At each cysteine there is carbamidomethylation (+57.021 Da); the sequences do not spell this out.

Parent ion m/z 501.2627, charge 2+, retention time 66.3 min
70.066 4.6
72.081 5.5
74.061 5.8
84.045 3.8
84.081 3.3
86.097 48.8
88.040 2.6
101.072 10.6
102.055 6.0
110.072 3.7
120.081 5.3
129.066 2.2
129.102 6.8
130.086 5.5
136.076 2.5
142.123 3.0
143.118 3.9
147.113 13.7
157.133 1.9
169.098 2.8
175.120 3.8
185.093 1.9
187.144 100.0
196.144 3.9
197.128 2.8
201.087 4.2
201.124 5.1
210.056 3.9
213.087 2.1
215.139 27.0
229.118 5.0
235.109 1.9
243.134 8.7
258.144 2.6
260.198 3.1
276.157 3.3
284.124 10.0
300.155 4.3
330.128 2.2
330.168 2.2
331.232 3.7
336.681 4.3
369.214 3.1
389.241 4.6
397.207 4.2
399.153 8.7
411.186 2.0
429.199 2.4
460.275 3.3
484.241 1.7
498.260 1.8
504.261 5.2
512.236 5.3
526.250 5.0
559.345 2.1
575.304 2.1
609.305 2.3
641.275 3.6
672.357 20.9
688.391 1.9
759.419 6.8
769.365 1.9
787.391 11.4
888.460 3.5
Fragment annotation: {"187.144": "a2", "86.097": "immonium L/I", "215.139": "b2", "672.357": "y6", "147.113": "y1", "787.391": "y7", "284.124": "internal DPA", "399.153": "internal DPAD", "129.102": "y1-H2O", "102.055": "immonium E", "74.061": "a1", "130.086": "y1-NH3", "504.261": "y4", "201.124": "internal ID-CO", "229.118": "internal ID", "526.250": "internal PADLE", "70.066": "immonium P", "389.241": "y3", "336.681": "y6(2+)", "300.155": "internal ADL", "397.207": "internal IDPA", "84.045": "immonium E-H2O", "84.081": "immonium K-NH3", "276.157": "y2", "169.098": "internal PA", "197.128": "b2-H2O", "258.144": "y2-H2O", "88.040": "immonium D", "429.199": "internal ADLE", "330.168": "b3", "575.304": "y5", "213.087": "internal DP", "769.365": "y7-H2O", "185.093": "internal DP-CO", "498.260": "b5"}
Top hit: TIDPADLEK, 99%
Modifications: none
Chemical formula: C43H72N10O17
Monoisotopic mass: 1000.5077 Da
Precursor mass error: +3.1 ppm
Intensity explained: 76%
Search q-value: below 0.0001
Precursor neutral mass: 1000.511 Da
Likely also present: IEAEVEALK (2+, m/z 501.28): b2 243.134, y2 260.198, y3 331.232, y4 460.275, y5 559.345, y6 688.391

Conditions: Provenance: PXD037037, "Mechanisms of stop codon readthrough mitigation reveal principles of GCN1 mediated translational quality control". Species in the dataset: Caenorhabditis elegans and Homo sapiens. Enzymatic digestion was performed using trypsin. Spectra from Q Exactive HF, fragmentation method HCD.